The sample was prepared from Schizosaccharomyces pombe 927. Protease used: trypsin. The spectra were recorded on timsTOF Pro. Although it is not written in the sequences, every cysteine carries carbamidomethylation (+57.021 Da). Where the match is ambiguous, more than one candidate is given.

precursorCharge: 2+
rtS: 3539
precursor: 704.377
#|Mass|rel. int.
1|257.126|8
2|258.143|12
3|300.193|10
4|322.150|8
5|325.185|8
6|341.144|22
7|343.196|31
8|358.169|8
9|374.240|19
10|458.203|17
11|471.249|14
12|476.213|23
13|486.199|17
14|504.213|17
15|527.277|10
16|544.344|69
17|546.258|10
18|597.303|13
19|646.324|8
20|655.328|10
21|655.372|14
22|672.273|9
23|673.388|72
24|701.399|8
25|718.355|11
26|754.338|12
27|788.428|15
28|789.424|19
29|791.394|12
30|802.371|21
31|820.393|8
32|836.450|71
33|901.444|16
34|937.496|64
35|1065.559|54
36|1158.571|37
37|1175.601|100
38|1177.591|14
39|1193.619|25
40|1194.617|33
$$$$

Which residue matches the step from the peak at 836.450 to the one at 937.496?
The gap comes to 101.046. The residue that fits is threonine (T), residue mass 101.048.

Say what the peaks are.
[(374.240, "y3 +VQK"), (544.344, "y5 +GL"), (673.388, "y6 +E"), (836.450, "y7 +Y"), (937.496, "y8 +T"), (1065.559, "y9 +Q"), (1193.619, "y10 +Q"), (597.303, "y10^2+"), (343.196, "b3 +TIQ"), (471.249, "b4 +Q"), (258.143, "y2-17"), (655.372, "y6-18"), (1175.601, "y10-18"), (325.185, "b3-18"), (257.126, "internal QQ"), (358.169, "internal QQT"), (1194.617, "y10 13C")]

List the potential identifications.
TIQQTYEGLVQK [99%]

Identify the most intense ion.
m/z 1175.601 is labelled y10-18, which refers to the last 10 residues (QQTYEGLVQK), charge 1+ after loss of water.